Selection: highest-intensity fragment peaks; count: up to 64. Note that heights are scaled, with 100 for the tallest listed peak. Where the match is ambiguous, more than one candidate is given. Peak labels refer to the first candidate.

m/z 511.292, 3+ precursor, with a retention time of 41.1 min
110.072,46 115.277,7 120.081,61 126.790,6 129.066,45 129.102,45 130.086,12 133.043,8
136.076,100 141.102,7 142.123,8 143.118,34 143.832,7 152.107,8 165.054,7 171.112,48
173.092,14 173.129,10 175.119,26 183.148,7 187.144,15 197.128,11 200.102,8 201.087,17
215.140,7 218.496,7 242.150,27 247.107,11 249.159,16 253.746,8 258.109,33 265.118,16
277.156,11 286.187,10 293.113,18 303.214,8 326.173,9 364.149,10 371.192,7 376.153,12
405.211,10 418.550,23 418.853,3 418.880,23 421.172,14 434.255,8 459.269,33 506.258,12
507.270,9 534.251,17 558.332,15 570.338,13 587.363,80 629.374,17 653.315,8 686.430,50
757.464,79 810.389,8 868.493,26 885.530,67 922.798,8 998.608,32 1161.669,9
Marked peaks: 129.066 int(GA) | 129.102 y1-H2O | 130.086 y1-NH3 | 136.076 immonium Y | 143.118 a2 | 171.112 b2 | 173.092 int(AE-CO) | 200.102 int(QA) | 201.087 int(AE) | 242.150 b3 | 249.159 int(YL-CO) | 258.109 int(GAE) | 265.118 int(EY-CO) | 277.156 int(YL) | 286.187 y2-NH3 | 293.113 int(EY) | 303.214 y2 | 364.149 int(AEY) | 371.192 b4 | 405.211 int(YLQ) | 421.172 int(GAEY) | 506.258 a5 | 534.251 b5 | 570.338 y5-NH3 | 587.363 y5 | 686.430 y6 | 757.464 y7 | 868.493 y8-NH3 | 885.530 y8 | 998.608 y9 | 1161.669 y10
Rank 1: LGAEYLQAVGNIRK
Confidence: very strong
PTMs: none
Elemental formula: C68H114N20O20
Cleavages seen: 9 of 13
Peptide ends: one end was not made by the enzyme
Order not shown by the fragments: L1-G2, G10-I12, R13-K14

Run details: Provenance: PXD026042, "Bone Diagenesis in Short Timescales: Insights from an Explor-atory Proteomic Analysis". The sample originates from Rattus rattus. Exploratory bottom-up proteomics of rat limb bones to see how post-mortem conditions affect bone protein decay over short forensic timescales. Whole carcasses and excised fleshed limbs were exposed on a plastic surface, and defleshed bones were buried in soil. Samples were retrieved at intervals over 28 weeks, with 0-week controls. Bone decalcified in 10% formic acid; the insoluble pellet was extracted with guanidine hydrochloride, buffer-exchanged, reduced, alkylated, trypsin-digested and C18-desalted; nanoLC-MS/MS on a Q Exactive Plus with a top-10 DDA method. Sample details: material: limb bone; extract: acid-insoluble guanidine hydrochloride extract. Protease for the digest: trypsin.